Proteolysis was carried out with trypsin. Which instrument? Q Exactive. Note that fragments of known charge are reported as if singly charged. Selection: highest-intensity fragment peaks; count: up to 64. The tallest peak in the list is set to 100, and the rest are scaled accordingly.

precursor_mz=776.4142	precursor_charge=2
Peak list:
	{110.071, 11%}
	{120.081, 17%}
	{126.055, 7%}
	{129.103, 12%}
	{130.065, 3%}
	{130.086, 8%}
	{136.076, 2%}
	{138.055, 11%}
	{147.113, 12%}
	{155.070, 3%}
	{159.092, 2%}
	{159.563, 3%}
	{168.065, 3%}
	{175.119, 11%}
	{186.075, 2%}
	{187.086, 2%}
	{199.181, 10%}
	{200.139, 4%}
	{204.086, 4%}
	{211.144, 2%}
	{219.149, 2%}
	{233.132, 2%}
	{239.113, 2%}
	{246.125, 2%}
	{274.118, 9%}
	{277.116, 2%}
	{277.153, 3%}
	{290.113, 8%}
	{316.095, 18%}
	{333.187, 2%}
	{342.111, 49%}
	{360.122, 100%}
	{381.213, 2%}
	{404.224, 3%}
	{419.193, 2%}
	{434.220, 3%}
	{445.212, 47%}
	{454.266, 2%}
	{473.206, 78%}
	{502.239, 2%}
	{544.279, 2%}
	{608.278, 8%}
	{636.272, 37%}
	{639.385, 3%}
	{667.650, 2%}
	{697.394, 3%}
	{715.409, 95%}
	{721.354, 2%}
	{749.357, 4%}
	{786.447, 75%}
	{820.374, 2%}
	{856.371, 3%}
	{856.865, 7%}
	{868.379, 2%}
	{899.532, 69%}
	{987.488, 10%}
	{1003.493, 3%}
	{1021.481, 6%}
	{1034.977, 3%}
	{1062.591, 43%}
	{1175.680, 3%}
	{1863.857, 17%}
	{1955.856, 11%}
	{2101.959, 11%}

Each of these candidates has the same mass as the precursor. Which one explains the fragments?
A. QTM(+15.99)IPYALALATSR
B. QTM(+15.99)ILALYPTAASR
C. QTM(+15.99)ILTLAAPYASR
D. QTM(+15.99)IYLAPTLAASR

Option D, QTM(+15.99)IYLAPTLAASR.

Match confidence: secure
Fragment annotation:
136.076 → immonium Y
175.119 → y1
277.153 → int(IY)
333.187 → y3
360.122 → b3-NH3
404.224 → y4
454.266 → int(PTLAA)
473.206 → b4-NH3
636.272 → b5-NH3
697.394 → y7-H2O
715.409 → y7
749.357 → b6-NH3
786.447 → y8
899.532 → y9
1062.591 → y10
1175.680 → y11